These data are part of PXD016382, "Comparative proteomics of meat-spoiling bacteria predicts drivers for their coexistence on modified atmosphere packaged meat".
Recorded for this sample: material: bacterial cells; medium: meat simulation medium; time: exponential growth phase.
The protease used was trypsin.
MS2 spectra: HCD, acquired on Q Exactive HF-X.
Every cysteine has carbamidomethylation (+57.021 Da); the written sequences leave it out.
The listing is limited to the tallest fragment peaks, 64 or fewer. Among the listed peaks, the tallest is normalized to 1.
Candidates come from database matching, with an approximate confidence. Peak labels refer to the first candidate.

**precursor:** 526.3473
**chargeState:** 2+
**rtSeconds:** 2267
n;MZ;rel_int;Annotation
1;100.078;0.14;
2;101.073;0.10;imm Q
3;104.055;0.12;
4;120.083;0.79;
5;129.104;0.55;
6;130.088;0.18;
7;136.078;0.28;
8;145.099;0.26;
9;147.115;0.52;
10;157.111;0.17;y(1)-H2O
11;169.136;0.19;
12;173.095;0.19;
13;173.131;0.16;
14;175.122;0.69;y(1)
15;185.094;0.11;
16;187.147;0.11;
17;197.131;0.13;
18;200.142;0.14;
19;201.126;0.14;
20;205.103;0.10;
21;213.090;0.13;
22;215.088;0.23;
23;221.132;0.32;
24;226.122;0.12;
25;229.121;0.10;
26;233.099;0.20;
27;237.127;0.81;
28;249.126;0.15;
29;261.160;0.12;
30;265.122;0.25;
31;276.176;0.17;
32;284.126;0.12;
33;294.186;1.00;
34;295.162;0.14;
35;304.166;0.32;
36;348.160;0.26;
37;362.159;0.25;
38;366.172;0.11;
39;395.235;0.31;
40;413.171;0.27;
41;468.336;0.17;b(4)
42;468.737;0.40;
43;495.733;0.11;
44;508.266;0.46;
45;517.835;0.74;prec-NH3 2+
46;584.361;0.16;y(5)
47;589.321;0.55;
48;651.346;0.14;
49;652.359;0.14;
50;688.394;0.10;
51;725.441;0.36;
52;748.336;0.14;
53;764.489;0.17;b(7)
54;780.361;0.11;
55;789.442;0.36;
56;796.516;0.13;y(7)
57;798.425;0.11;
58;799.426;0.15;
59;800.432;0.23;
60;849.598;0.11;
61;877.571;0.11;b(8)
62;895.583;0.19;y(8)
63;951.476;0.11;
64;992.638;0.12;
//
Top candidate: RVVIPQAIR
Estimated confidence: 90%
Not ruled out: none in contention
Mods: none | Monoisotopic mass: 1050.6662 Da | Error: +13.2 ppm | Intensity explained: 17% | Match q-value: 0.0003 | From protein: Glutamine ABC transporter substrate-binding protein GlnH (BTBSAS_90038, A0A1D2L6T5) | Protein positions: 634-642 | Protein's organism: Brochothrix thermosphacta | Order not fixed by the main ion series: V3-I4, P5-A7
Likely also present: TYTVPM[Oxidation]VAR (2+), giving b(2) 265.122, b(3) 366.172, y(5) 589.321, y(6) 688.394, y(7) 789.442